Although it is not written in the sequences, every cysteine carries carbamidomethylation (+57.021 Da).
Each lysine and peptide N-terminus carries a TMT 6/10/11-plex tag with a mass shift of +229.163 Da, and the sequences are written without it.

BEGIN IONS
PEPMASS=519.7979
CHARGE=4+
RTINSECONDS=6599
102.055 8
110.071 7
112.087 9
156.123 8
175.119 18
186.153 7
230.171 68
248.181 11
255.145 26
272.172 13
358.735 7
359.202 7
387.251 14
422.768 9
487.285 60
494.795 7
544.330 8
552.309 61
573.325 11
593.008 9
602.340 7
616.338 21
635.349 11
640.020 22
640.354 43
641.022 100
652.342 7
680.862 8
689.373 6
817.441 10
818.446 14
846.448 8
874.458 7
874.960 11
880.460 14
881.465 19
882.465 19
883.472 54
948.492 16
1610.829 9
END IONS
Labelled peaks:
175.119: y1
272.172: y2
359.202: y3
358.735: y4²⁺
487.285: y7²⁺
652.342: y11²⁺
387.251: b3²⁺
422.768: b4²⁺
494.795: b6²⁺
552.309: b7²⁺
616.338: b9²⁺
680.862: b10²⁺
573.325: b11³⁺
602.340: b12³⁺
255.145: y2-NH3
544.330: int(GEK)
102.055: Imm-E
112.087: Imm-R-NH3
230.171: cleaved tag
Putative IDs:
* GKEASGDAGEKSPR, very high, 99%
Formula: C79[13C]12H153N22[15N]3O29
Theoretical neutral mass: 2075.1580 Da
Mass error: +2.2 ppm
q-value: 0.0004
Protein match: Nucleolar RNA helicase 2 (Ddx21, Q9JIK5)
Measured neutral mass: 2075.162 Da

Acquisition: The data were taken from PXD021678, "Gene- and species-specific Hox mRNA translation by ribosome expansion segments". Taxonomy: Mus musculus. The study asks how a stem-loop in the 5' UTR of mouse Hoxa9 mRNA recruits ribosomes through rRNA expansion segment ES9S. RNA-protein complexes were pulled down with 4xS1m-aptamer fusion RNAs (Hoxa9 elements P3 and P4 in C3H/10T1/2 cell lysate; Hoxa9 IRES180 and an unrelated viral IRES in E11.5 embryo lysate) against an aptamer-only control, and quantified by TMT 6plex. Sample conditions: strain: C3H/10T1/2; material: cell lysate; extract: 4xS1m aptamer RNA pulldown, RNase A eluate. The peptides come from proteins digested with trypsin. The measurements used LTQ Orbitrap Elite as the mass spectrometer and HCD for fragmentation.